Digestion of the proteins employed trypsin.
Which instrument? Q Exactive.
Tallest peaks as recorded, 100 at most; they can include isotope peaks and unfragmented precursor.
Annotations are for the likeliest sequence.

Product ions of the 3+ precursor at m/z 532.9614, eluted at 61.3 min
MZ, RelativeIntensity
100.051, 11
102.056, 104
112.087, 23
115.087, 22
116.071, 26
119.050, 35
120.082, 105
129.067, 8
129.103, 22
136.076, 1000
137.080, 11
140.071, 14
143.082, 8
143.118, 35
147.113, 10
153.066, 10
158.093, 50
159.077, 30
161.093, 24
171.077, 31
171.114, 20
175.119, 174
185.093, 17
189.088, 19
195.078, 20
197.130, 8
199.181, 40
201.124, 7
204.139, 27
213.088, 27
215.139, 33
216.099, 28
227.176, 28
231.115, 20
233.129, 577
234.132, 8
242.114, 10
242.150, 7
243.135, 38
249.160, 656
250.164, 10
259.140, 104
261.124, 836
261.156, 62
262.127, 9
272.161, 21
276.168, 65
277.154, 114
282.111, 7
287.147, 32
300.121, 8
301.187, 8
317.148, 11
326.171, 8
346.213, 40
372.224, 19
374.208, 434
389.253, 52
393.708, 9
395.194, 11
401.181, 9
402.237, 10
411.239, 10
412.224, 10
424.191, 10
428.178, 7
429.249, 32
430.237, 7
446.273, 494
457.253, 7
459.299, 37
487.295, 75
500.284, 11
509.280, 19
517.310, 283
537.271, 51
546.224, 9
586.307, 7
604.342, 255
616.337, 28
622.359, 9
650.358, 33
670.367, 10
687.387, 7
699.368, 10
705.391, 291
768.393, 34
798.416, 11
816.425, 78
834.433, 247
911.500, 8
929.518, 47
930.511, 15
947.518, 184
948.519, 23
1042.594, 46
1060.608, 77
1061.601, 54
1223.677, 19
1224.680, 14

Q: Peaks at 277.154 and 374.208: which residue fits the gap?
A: The peaks are 97.054 apart, matching proline (P) with residue mass 97.053.

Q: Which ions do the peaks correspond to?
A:
102.056  imm. E
112.087  imm. R-17
129.067  internal-AG
136.076  imm. Y
137.080  imm. Y+i
143.118  internal-GL-28
158.093  y1-17
159.077  internal-SA
161.093  internal-TS-28
171.077  internal-TS-18
171.114  internal-GL
175.119  y1
189.088  internal-TS
197.130  internal-LT-18
199.181  internal-II-28
215.139  internal-LT
216.099  internal-SAG
227.176  internal-II
233.129  internal-PY-28
234.132  internal-PY-28+i
242.150  internal-AGL
243.135  internal-IE
249.160  a2
250.164  a2+i
259.140  y2-17
261.124  internal-PY
262.127  internal-PY+i
272.161  internal-GLT
276.168  y2
277.154  b2
317.148  internal-TSAG
346.213  a3
372.224  y3-17
374.208  b3
389.253  y3
429.249  y4-17
446.273  y4
487.295  internal-IPYI
500.284  y5-17
509.280  a4
517.310  y5
537.271  b4
604.342  y6
616.337  internal-PYIIE
622.359  a5
650.358  b5
687.387  y7-18
705.391  y7
816.425  y8-18
834.433  y8
947.518  y9
948.519  y9+i
1042.594  y10-18
1060.608  y10
1223.677  y11
1224.680  y11+i

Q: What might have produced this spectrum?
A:
* YIPYIIETSAGLTR (confidence 99%)